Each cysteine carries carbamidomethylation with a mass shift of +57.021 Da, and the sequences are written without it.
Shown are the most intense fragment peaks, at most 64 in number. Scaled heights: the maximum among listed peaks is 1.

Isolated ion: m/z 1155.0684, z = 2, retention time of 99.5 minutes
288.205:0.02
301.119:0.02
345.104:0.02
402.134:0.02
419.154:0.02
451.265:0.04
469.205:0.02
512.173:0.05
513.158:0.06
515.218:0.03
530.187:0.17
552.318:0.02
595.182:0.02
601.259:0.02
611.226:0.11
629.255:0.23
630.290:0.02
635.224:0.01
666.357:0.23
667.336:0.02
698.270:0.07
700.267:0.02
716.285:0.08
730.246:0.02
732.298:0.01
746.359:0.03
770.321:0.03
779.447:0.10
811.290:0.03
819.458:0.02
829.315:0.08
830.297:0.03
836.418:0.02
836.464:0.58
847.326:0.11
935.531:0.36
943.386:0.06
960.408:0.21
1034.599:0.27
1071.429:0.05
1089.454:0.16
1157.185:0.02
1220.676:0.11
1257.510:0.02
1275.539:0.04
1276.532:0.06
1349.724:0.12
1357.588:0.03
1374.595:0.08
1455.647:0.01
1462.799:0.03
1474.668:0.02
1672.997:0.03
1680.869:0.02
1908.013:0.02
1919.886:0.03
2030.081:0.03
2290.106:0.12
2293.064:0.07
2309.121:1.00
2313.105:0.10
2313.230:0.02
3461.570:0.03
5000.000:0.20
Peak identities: y2 +LR 288.21, y3 +Y 451.27, y4 +T 552.32, y5 +N 666.36, y6 +L 779.45, y7 +G 836.46, y8 +V 935.53, y9 +V 1034.60, y10 +W 1220.68, y11 +E 1349.72, y12 +L 1462.80, y14 +SM 1680.87, y16 +QV 1908.01, b3 +DND 345.10, b5 +GQ 530.19, b6 +V 629.26, b7 +S 716.29, b8 +M 847.33, b9 +L 960.41, b10 +E 1089.45, b11 +W 1275.54, b12 +V 1374.60, b5-H2O 512.17, b5-NH3 513.16, b7-H2O 698.27, b8-H2O 829.32, b8-NH3 830.30, b9-NH3 943.39, b10-H2O 1071.43, b11-H2O 1257.51, b12-NH3 1357.59, b13-H2O 1455.65, a6 601.26, prec 2309.12, b11 13C 1276.53
Candidate: DNDGQVSMLEWVVGLNTYLR
P(correct): 99%
Alternative assignments: -
Elemental formula: C101H157N27O33S
Theoretical neutral mass: 2308.1158 Da
Precursor error: +2.8 ppm
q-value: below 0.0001
Neutral mass: 2308.122 Da
Order not shown by the fragments: D1-D3, L19-R20

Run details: The sample is from Adineta vaga. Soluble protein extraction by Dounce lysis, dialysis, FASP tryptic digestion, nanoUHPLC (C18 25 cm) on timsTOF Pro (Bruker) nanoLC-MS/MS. The enzyme used for digestion was trypsin. MS instrument: timsTOF Pro.